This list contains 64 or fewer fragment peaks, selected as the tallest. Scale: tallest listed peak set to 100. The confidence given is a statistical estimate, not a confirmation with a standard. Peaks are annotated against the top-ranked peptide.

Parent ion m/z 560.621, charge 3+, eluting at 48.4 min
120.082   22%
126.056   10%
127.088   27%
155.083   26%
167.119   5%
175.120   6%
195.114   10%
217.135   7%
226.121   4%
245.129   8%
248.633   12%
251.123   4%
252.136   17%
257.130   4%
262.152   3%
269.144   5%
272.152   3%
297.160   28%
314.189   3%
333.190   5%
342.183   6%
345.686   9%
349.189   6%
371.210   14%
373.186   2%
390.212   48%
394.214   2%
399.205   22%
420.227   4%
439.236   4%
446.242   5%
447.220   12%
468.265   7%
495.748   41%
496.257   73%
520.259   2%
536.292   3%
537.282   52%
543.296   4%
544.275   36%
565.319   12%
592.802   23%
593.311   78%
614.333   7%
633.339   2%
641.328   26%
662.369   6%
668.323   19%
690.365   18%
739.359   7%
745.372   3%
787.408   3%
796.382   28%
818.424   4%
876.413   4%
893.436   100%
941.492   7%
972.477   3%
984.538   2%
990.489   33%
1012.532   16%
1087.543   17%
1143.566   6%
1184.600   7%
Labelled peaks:
175.12 y1 +R
262.15 y2 +S
333.19 y3 +A
390.21 y4 +G
537.28 y5 +F
269.14 y5^2
668.32 y6 +M
739.36 y7 +A
796.38 y8 +G
893.44 y9 +P
447.22 y9^2
990.49 y10 +P
495.75 y10^2
1087.54 y11 +P
544.28 y11^2
1184.60 y12 +P
592.80 y12^2
641.33 y13^2 +P
155.08 b2 +GP
252.14 b3 +P
399.21 b4 +F
496.26 b5 +P
593.31 b6 +P
690.37 b7 +P
941.49 b10 +PPG
1012.53 b11 +A
1143.57 b12 +M
245.13 y2-NH3
373.19 y4-NH3
520.26 y5-NH3
876.41 y9-NH3
972.48 y10-H2O
127.09 a2
371.21 a4
468.27 a5
565.32 a6
662.37 a7
984.54 a11
167.12 internal PP-CO
195.11 internal PP
226.12 internal PGA
342.18 internal PPF
349.19 internal PPPG
420.23 internal PPPGA
439.24 internal PPFP
446.24 internal PPPPG
536.29 internal PPFPP
543.30 internal PPPPPG
120.08 immonium F
Hits:
- GPPFPPPPPGAMFGASR - moderate
- PGPFPPPPPGAMFGASR - very low
Neutral mass: 1678.841 Da

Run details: The sample originates from Homo sapiens. Digestion protease: trypsin. Peptide fragmentation: HCD.